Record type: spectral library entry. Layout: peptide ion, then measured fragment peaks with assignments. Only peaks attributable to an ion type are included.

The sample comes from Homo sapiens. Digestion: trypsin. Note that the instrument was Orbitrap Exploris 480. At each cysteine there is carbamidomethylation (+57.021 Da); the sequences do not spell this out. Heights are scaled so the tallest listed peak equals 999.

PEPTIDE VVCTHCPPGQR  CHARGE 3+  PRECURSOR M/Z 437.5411
'133.04','78' = imm(C(cam))
'171.15','680' = a2
'175.12','107' = y1
'199.14','121' = b2
'239.11','80' = TH internal
'260.11','42' = VC internal
'270.10','38' = HC-CO internal
'277.66','69' = y5++
'298.10','115' = HC internal
'360.20','43' = y3
'381.13','83' = CTH-H2O internal
'399.15','160' = CTH internal
'426.20','208' = y7++
'457.25','208' = y4
'476.73','57' = y8++
'498.22','47' = VCTH internal
'537.28','72' = y5-NH3
'548.23','61' = y9-NH3++
'554.30','999' = y5
'556.74','294' = y9++
'559.18','114' = CTHC internal
'606.28','165' = y10++
'714.34','446' = y6
'851.40','134' = y7
'952.44','77' = y8
Conf.: firm, 99%